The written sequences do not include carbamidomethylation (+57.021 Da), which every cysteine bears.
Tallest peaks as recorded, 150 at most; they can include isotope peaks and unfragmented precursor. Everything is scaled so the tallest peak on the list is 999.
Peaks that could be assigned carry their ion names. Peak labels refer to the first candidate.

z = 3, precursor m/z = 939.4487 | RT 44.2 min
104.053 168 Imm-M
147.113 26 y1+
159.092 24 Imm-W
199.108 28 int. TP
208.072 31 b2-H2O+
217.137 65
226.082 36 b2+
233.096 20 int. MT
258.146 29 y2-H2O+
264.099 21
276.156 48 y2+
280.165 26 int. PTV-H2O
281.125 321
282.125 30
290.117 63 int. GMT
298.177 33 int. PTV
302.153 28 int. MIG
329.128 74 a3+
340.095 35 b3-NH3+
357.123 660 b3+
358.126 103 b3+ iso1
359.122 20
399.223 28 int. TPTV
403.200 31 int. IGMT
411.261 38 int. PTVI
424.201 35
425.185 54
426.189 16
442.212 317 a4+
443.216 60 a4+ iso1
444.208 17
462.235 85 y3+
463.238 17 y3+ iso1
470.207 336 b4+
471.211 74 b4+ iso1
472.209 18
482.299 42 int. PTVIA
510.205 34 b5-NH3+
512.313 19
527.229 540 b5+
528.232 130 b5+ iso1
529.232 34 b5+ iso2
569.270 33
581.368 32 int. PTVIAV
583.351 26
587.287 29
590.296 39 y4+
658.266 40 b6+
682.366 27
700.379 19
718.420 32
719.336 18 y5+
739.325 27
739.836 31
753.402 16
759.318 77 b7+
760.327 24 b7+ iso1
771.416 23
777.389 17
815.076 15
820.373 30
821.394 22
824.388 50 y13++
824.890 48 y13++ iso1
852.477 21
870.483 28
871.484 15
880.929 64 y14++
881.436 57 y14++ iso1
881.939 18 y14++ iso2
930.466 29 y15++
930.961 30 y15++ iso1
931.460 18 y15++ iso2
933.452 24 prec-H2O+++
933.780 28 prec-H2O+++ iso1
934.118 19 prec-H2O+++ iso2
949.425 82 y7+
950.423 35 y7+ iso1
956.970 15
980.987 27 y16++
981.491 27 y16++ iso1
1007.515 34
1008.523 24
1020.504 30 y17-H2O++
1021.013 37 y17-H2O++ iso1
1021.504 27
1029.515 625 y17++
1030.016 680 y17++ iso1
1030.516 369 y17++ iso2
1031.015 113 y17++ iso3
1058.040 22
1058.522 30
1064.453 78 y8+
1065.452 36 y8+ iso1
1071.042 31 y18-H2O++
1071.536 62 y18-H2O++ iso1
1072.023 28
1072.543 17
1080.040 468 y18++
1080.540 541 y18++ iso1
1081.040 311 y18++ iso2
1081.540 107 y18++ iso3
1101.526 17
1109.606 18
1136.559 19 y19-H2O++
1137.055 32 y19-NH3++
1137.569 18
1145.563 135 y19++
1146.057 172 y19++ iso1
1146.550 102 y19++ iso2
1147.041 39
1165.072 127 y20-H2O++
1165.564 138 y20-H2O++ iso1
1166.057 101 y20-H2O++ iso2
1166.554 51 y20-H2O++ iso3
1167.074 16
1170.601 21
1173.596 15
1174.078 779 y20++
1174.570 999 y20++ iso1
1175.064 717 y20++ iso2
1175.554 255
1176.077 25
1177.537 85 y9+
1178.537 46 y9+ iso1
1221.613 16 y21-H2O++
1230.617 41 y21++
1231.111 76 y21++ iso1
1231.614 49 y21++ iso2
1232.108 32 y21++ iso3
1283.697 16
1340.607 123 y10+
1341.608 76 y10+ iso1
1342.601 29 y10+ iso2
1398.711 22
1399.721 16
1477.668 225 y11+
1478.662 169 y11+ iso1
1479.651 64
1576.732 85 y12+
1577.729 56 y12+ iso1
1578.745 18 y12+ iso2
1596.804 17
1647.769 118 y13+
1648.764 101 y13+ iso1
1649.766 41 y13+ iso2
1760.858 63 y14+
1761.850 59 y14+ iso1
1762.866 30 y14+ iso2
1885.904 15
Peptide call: (-17.03)-QNMIGMTPTVIAVHYLDETEQWEK - high, 99%
Mods: cyclisation to pyroglutamate on the N-terminus
Mass error: +1.6 ppm
From protein: Complement C3 (C3, P01024)
Position in protein: 1013-1036

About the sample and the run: Sampled organism(s): Homo sapiens. The sample: material: saliva; clinical group: healthy. How were the ions fragmented? By HCD.